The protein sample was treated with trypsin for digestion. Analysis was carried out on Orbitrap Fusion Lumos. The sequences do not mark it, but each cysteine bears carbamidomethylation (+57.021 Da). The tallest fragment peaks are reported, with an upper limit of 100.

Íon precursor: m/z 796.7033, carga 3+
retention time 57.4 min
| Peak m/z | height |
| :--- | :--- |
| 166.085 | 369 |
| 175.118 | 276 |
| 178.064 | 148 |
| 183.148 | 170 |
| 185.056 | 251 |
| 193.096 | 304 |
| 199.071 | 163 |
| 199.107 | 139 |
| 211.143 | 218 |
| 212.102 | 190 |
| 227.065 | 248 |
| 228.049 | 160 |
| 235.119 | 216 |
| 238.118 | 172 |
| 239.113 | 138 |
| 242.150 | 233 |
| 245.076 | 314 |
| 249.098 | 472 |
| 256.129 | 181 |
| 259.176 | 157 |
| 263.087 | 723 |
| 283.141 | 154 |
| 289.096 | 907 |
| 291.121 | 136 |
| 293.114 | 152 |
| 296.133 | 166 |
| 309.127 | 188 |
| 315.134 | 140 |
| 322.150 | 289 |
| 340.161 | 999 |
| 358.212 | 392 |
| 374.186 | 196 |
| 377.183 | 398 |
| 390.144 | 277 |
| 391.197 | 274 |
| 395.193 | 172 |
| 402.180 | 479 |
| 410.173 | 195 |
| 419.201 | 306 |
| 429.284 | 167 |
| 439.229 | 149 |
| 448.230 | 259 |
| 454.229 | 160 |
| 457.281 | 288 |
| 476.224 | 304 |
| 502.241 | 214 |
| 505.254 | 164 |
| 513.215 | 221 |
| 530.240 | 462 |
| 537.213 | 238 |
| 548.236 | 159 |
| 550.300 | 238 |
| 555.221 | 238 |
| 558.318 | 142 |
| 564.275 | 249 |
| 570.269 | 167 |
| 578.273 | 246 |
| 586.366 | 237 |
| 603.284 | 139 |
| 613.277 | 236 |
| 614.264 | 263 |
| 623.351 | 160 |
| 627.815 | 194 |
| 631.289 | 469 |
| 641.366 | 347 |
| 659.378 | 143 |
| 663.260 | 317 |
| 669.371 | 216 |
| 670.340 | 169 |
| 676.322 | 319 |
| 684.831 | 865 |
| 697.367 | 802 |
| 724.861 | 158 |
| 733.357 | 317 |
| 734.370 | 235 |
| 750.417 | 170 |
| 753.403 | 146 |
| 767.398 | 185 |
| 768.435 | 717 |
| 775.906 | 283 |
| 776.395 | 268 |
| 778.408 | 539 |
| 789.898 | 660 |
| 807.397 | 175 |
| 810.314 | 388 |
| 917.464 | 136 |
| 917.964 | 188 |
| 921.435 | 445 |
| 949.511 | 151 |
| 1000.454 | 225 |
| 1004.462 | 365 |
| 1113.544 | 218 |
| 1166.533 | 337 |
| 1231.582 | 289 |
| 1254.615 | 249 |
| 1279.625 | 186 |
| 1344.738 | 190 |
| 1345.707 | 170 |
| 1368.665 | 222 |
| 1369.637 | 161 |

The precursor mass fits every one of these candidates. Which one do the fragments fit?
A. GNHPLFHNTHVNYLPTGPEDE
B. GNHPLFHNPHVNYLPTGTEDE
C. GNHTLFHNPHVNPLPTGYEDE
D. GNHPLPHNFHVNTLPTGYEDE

Selected: C, GNHTLFHNPHVNPLPTGYEDE. b and y ions matched to peaks: 7 for A, 2 for B, 15 for C and 6 for D.

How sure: 0.99
Assignments: {"238.12": "internal PTG-18", "245.08": "y2-18", "256.13": "internal PTG", "263.09": "y2", "291.12": "b3-18", "309.13": "b3", "395.19": "b7-18^2", "410.17": "b4", "448.23": "internal NPHV", "505.25": "b5-18", "548.24": "internal PTGYE", "578.27": "b10^2", "627.82": "b11^2", "663.26": "internal PTGYED", "670.34": "b6", "676.32": "b12-17^2", "684.83": "b12^2", "733.36": "b13^2", "789.90": "b14^2", "807.40": "b7", "810.31": "y7", "917.46": "b17^2", "917.96": "b17^2 iso1", "921.44": "b8", "1254.62": "b11", "1368.67": "b12"}